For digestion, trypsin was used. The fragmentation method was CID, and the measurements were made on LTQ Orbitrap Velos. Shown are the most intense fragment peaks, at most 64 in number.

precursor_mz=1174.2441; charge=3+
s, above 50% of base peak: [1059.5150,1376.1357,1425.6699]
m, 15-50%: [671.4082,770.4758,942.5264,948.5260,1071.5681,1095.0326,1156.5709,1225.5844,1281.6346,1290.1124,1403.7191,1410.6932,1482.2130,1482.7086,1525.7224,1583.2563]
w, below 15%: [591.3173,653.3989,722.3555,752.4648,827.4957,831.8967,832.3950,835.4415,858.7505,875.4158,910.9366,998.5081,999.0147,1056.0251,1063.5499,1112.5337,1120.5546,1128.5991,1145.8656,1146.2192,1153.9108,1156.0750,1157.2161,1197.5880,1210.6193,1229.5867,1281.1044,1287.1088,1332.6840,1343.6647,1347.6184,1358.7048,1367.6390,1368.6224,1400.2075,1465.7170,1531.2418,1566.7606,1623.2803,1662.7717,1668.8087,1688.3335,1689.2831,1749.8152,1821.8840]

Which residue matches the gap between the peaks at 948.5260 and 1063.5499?
The gap comes to 115.0239. The residue that fits is aspartate (D), residue mass 115.0269.

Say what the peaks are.
591.3173: y5 | 653.3989: b7-H2O | 671.4082: b7 | 722.3555: y6 | 752.4648: b8-H2O | 770.4758: b8 | 827.4957: b9 | 831.8967: y14^2 | 832.3950: y14^2 13C | 835.4415: y7 | 875.4158: y15^2 | 910.9366: y16^2 | 942.5264: b10 | 948.5260: y8 | 998.5081: b21^2 | 999.0147: b21^2 13C | 1056.0251: b22^2 | 1059.5150: y19^2 | 1063.5499: y9 | 1071.5681: b11 | 1095.0326: y20^2 | 1120.5546: b23^2 | 1128.5991: b12 | 1156.0750: b24^2 | 1156.5709: b24^2 13C | 1210.6193: y10 | 1225.5844: y23^2 | 1229.5867: b25^2 | 1281.1044: y24-H2O^2 | 1287.1088: b26^2 | 1290.1124: y24^2 | 1332.6840: b14 | 1343.6647: b27^2 | 1347.6184: y25^2 | 1367.6390: y26-NH3^2 | 1376.1357: y26^2 | 1400.2075: b28^2 | 1403.7191: b15 | 1410.6932: y12 | 1425.6699: y27^2 | 1465.7170: b29^2 | 1482.2130: y28^2 | 1482.7086: y28^2 13C | 1525.7224: y13 | 1531.2418: b30^2 | 1566.7606: b31^2 | 1583.2563: y30^2 | 1623.2803: b32^2 | 1662.7717: y14 | 1749.8152: y15

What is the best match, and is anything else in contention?
GKGLTTLVGDEGGFAPSLASHDEAFDLLMMAIEK [high, 99%]

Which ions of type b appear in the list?
b7, b8, b9, b10, b11, b12, b14, b15, b21, b22, b23, b24, b25, b26, b27, b28, b29, b30, b31 and b32.

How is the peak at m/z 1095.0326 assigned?
m/z 1095.0326: y20^2, the last 20 residues (APSLASHDEAFDLLMMAIEK), charge 2+.

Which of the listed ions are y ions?
y5, y6, y7, y8, y9, y10, y12, y13, y14, y15, y16, y19, y20, y23, y24, y25, y26, y27, y28 and y30.